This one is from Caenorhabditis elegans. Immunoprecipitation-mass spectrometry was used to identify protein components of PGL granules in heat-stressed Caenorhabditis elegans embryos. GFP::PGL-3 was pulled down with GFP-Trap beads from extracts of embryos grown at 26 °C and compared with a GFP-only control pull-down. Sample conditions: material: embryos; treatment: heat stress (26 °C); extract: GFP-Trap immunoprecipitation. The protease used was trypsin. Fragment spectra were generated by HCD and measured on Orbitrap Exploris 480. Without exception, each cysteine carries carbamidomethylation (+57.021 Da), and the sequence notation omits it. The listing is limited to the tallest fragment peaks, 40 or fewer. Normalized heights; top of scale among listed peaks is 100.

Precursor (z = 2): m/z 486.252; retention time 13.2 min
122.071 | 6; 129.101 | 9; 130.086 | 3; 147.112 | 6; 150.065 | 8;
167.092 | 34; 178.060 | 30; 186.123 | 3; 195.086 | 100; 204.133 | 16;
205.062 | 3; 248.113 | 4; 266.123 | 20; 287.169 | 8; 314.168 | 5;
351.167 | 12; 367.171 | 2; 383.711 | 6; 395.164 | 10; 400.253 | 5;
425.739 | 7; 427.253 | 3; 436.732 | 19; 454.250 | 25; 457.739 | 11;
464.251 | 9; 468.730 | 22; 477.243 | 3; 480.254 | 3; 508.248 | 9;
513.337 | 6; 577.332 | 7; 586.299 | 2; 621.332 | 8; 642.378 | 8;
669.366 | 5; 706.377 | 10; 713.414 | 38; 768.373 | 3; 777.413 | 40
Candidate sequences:
- GHAEILM[Oxidation]GK (confidence 0.99)
Modified residues: oxidation on M7
Formula: C41H70N12O13S
Monoisotopic mass: 970.4906 Da
Explained intensity: 82%
Bonds covered: 8 of 8
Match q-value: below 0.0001
Protein: Large ribosomal subunit protein uL10 (rplp-0, Q93572)
Residues: 49-57
Neutral mass: 970.489 Da
Order taken from the database: none
Annotated peaks: [(147.112, "y1"), (204.133, "y2"), (351.167, "y3"), (464.251, "y4"), (577.332, "y5"), (706.377, "y6"), (777.413, "y7"), (457.739, "y8²⁺"), (195.086, "b2"), (266.123, "b3"), (395.164, "b4"), (508.248, "b5"), (621.332, "b6"), (768.373, "b7"), (129.101, "y1-H2O"), (130.086, "y1-NH3"), (186.123, "y2-H2O"), (287.169, "y3-CH4SO"), (400.253, "y4-CH4SO"), (513.337, "y5-CH4SO"), (642.378, "y6-CH4SO"), (713.414, "y7-CH4SO"), (425.739, "y8-CH4SO²⁺"), (248.113, "b3-H2O"), (167.092, "a2"), (367.171, "a4"), (480.254, "a5"), (454.250, "prec-CH4SO²⁺"), (477.243, "prec-H2O²⁺"), (205.062, "internal M[Oxidation]G"), (314.168, "internal AEI"), (427.253, "internal AEIL")]